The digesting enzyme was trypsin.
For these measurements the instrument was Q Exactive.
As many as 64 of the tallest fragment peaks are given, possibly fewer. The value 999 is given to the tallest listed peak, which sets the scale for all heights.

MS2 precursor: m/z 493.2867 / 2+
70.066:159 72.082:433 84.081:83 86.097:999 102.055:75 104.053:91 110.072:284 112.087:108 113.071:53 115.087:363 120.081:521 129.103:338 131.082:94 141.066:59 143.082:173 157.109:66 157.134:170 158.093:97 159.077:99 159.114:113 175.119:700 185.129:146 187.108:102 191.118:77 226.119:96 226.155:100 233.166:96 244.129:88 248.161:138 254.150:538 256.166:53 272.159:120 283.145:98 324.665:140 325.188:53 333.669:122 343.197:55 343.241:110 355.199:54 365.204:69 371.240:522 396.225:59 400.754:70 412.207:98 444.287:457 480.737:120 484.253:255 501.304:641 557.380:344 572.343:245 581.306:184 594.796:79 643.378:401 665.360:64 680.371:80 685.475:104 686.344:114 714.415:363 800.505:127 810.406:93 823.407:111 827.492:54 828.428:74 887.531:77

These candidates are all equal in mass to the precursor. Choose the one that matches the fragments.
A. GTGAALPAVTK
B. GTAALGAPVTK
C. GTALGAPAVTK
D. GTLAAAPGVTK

D, that is, GTLAAAPGVTK. Matched fragment ions of the b and y series: 3 for A, 5 for B, 5 for C and 9 for D.

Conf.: very high
Peak labels:
y2 248.161
y5 501.304
y6 572.343
y7 643.378
y8 714.415
y9 827.492
b2 159.077
b3 272.159
b4 343.197
y1-18 129.103
b2-18 141.066
b3-18 254.150
b4-18 325.188
b5-18 396.225
a2 131.082
APG internal 226.119
LAA internal 256.166
PGVT internal 355.199
imm(P) 70.066
imm(V) 72.082
imm(K-17) 84.081
imm(L/I) 86.097
Probably co-isolated: VSDKLGVIR (2+, m/z 493.80): y1 175.119, b2 187.108, y5 557.380, y6 685.475, y7 800.505, y8 887.531